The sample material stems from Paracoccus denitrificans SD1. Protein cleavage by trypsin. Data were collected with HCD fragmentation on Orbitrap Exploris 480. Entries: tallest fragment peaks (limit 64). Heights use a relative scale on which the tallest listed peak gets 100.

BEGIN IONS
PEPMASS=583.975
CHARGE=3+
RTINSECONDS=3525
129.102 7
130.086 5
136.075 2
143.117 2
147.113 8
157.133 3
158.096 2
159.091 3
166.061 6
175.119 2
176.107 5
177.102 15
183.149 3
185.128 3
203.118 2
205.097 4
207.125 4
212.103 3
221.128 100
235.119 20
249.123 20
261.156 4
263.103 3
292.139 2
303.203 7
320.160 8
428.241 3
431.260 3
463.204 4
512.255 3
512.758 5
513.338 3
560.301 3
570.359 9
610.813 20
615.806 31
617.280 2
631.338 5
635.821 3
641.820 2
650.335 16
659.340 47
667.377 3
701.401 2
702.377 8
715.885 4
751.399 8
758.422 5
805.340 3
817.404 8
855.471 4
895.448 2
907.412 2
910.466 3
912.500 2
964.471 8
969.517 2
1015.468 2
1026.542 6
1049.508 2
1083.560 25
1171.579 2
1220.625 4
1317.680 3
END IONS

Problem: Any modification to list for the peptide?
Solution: No.

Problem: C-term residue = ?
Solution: Lysine, i.e. K.

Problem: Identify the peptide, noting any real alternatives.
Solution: TFAIPHGGGGPGMGPIGVK (prob. 0.99)

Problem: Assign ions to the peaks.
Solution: 129.10 y1-H2O | 130.09 y1-NH3 | 147.11 y1 | 157.13 internal AI-CO | 185.13 internal AI | 207.13 internal PH-CO | 212.10 internal GGP | 221.13 a2 | 235.12 internal PH | 249.12 b2 | 292.14 internal PHG | 303.20 y3 | 320.16 b3 | 428.24 y9(2+) | 463.20 internal PHGGGG | 513.34 y5 | 570.36 y6 | 610.81 y14(2+) | 659.34 y15(2+) | 701.40 y7 | 715.89 y16(2+) | 751.40 y17(2+) | 758.42 y8 | 855.47 y9 | 895.45 b10 | 912.50 y10 | 969.52 y11 | 1026.54 y12 | 1049.51 b12 | 1083.56 y13 | 1220.63 y14 | 1317.68 y15

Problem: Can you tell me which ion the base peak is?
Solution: m/z 221.128 is due to a2, that is, the first 2 residues (TF), charge 1+, minus CO.

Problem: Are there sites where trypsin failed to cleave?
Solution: Count: 0.